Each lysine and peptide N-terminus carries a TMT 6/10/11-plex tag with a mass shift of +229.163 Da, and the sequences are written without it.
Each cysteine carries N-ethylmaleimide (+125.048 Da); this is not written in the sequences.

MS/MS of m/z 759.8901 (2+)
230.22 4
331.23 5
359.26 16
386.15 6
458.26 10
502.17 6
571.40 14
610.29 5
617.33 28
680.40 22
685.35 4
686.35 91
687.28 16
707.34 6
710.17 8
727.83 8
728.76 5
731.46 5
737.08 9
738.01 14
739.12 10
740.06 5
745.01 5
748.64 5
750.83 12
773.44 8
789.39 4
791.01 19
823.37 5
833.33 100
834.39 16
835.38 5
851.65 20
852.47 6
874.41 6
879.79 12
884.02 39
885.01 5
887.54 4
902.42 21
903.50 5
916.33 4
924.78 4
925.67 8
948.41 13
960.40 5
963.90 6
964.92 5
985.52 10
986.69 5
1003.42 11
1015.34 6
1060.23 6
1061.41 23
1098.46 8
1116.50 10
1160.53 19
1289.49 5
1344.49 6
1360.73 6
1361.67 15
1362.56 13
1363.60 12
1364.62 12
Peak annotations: 617.33 is y(4), 833.33 is y(6), 948.41 is y(7), 1061.41 is y(8), 1160.53 is y(9), 359.26 is b(1), 458.26 is b(2), 571.40 is b(3), 686.35 is b(4), 773.44 is b(5), 902.42 is b(6), 1003.42 is b(7), 1116.50 is b(8), 1344.49 is b(9), 386.15 is y(2)-NH3, 985.52 is b(7)-H2O, 331.23 is a(1), 874.41 is a(6), 750.83 is parent-H2O++, 687.28 is b(4) isotope, 834.39 is y(6) isotope, 903.50 is b(6) isotope, 986.69 is b(7)-H2O isotope
Top hit: EVLDSETLCR
Posterior probability: 0.99
Runners-up: none
Modifications: only the fixed ones | Share of listed intensity explained: 56% | Bond coverage: 9 of 9 | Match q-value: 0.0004 | Source protein: Serine/threonine-protein kinase STK11 (Stk11, Q9WTK7) | Organism: Mus musculus | Measured neutral mass: 1517.766 Da | Stretches of unproven order: none

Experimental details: organism=Mus musculus. Protein cleavage by trypsin. Instrument: LTQ Orbitrap Velos, CID. Low-resolution MS/MS; allow 0.5 m/z on fragment masses.